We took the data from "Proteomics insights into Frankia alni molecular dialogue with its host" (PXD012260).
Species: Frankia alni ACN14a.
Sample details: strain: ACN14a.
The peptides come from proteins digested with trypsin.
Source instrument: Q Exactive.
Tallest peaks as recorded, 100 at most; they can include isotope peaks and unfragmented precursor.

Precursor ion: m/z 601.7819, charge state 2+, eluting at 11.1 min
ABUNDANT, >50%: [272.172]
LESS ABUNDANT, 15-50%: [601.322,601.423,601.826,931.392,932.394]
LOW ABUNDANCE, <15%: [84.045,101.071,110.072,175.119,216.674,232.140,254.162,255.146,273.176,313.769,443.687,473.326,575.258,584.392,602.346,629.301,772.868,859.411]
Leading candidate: LRC(+57.02)C(+57.02)PPM(+15.99)PR
Estimated probability: 0.85
Mods: carbamidomethylation on C3, carbamidomethylation on C4 and oxidation on M7
Chemical formula: C48H83N17O13S3
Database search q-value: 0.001
Protein's organism: Frankia alni
Precursor neutral mass: 1201.549 Da
Peak identities: y1 (175.119), y2-H2O (254.162), y2-NH3 (255.146), y2 (272.172), y2 isotope (273.176), b7 (931.392), b7 isotope (932.394)